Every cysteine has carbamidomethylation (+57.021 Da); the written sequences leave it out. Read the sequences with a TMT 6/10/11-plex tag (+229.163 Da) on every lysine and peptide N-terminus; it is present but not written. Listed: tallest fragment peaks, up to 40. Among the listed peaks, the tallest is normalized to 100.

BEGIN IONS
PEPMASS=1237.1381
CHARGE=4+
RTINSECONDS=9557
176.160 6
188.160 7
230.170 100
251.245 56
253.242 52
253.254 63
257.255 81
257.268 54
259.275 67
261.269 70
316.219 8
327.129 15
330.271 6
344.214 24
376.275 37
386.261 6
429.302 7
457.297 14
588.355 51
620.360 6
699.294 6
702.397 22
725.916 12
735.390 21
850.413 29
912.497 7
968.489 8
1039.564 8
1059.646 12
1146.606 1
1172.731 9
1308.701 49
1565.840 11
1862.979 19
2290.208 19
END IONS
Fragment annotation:
y1: 376.275
y3: 588.355
y4: 702.397
y5: 1059.646
y6: 1172.731
y8++: 725.916
b1: 344.214
b2: 457.297
b3: 620.360
b4: 735.390
b5: 850.413
b7: 1308.701
b12: 1862.979
a1: 316.219
a2: 429.302
int DPN: 327.129
intact tag: 230.170
Proposed peptide: NLYDDTKPINTELTVDPNDGSLDFNMNYDIKNPDK, 0.90
Chemical formula: C206[13C]16H346N48[15N]4O72S | Precursor mass error: +1.7 ppm | Observed mass: 4944.523 Da

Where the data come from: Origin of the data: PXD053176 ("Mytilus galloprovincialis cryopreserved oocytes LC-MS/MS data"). The origin of the sample is Mytilus galloprovincialis. Sample conditions: material: oocytes; multiplexed conditions: seawater control, DMSO 1.5 M, ethylene glycol 1.5 M, each cryoprotectant with flash freezing or monitored slow freezing; fraction: 5. Enzyme used for proteolysis: trypsin. The experiment used LTQ Orbitrap Elite as its mass spectrometer.